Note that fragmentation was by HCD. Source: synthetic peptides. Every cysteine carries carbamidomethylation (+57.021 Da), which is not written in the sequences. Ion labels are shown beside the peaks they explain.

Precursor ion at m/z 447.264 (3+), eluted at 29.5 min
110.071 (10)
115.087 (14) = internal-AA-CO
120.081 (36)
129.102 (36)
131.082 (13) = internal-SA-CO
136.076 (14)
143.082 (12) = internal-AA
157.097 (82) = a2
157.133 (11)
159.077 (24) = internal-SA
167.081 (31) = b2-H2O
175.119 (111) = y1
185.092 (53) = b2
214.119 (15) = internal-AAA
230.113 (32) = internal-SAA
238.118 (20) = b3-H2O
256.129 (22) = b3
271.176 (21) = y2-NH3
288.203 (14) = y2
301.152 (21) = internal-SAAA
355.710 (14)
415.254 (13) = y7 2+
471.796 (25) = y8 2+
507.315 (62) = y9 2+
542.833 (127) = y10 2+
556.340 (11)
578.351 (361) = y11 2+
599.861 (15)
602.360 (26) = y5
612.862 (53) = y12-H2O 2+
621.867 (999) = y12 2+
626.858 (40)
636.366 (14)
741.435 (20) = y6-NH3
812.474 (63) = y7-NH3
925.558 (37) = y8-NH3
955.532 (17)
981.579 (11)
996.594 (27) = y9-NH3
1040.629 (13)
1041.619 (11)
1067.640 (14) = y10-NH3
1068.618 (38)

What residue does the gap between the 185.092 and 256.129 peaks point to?
A difference of 71.037 is observed; it matches alanine (A), residue mass 71.037.

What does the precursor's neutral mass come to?
(m/z − 1.00728) × 3 = 1338.770 Da.

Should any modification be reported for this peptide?
No modifications to list.

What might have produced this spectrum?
{"PSAAALARNTVLR": 0.99}